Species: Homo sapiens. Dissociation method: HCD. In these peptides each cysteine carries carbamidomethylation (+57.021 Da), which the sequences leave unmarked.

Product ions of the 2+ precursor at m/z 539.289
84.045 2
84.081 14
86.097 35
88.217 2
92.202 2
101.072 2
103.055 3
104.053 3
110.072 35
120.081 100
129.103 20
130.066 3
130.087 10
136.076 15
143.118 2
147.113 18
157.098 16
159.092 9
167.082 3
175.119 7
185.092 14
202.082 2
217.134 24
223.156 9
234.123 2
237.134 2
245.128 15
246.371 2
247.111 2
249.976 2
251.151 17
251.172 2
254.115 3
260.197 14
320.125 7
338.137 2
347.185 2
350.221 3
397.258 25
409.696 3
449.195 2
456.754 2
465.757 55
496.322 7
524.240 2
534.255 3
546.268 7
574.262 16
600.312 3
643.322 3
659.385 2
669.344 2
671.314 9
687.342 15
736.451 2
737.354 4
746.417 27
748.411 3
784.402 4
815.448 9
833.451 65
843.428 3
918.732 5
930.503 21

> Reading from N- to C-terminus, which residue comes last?
K = lysine.

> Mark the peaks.
Imm-K-NH3 at 84.081 | Imm-L/I at 86.097 | Imm-H at 110.072 | Imm-F at 120.081 | y1-H2O at 129.103 | y1-NH3 at 130.087 | Imm-Y at 136.076 | y1 at 147.113 | int. PS-CO at 157.098 | int. PS-H2O at 167.082 | int. PS at 185.092 | a2 at 217.134 | int. HL-CO at 223.156 | int. VH at 237.134 | b2 at 245.128 | int. HL at 251.151 | y2 at 260.197 | int. SSY-H2O at 320.125 | int. SSY at 338.137 | int. VHL at 350.221 | y3 at 397.258 | b7^2 at 409.696 | y8-H2O^2 at 456.754 | y8^2 at 465.757 | y4 at 496.322 | int. PSSYV at 534.255 | y5 at 659.385 | int. PSSYVH at 671.314 | y6 at 746.417 | y7-H2O at 815.448 | y7 at 833.451 | y8 at 930.503

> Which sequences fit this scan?
  FPSSYVHLK [0.99]

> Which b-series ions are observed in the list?
b2 and b7.

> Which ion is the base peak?
At m/z 120.081 the ion is Imm-F, which denotes the immonium ion of phenylalanine.